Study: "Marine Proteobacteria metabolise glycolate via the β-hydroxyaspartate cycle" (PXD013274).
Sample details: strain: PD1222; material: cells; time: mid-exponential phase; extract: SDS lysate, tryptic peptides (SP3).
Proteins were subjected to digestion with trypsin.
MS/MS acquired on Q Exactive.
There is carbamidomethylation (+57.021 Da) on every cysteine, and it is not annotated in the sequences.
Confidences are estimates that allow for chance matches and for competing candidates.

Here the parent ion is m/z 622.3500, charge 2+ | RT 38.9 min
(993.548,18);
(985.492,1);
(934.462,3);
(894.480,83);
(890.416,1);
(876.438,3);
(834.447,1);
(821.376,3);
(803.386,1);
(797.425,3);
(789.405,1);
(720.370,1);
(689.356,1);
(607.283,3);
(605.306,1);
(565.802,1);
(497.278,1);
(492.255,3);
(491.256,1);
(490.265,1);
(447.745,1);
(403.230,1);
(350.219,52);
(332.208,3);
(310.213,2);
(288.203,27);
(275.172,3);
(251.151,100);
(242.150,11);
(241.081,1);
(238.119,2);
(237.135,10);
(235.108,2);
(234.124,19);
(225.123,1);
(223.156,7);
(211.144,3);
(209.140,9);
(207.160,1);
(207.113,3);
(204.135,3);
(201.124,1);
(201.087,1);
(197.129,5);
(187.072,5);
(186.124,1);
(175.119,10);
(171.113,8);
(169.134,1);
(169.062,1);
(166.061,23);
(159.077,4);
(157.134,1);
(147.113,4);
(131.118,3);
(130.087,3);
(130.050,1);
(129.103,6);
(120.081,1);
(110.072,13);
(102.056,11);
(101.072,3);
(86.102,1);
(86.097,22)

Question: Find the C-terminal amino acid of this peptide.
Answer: Arginine, symbol R.

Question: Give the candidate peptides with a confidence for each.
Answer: IHVPGSLHDIR - 99%

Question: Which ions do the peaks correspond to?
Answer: y1 = 175.119, y2 = 288.203, y3 = 403.230, y7 = 797.425, y8 = 894.480, y8^2+ = 447.745, y9 = 993.548, y9^2+ = 497.278, y10^2+ = 565.802, b2 = 251.151, b3 = 350.219, b3-H2O = 332.208, a2 = 223.156, VP-CO internal = 169.134, VP internal = 197.129, SL internal = 201.124, HV-CO internal = 209.140, HV internal = 237.135, PGSLH internal = 492.255, PGSLHD internal = 607.283, immonium L/I = 86.097, immonium H = 110.072

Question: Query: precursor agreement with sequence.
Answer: The error is +1.7 ppm, given a calculated m/z of 622.3489.

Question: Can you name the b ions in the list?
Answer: b2 and b3.

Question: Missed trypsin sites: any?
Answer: Zero.

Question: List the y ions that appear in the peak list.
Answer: y1, y2, y3, y7, y8, y9 and y10.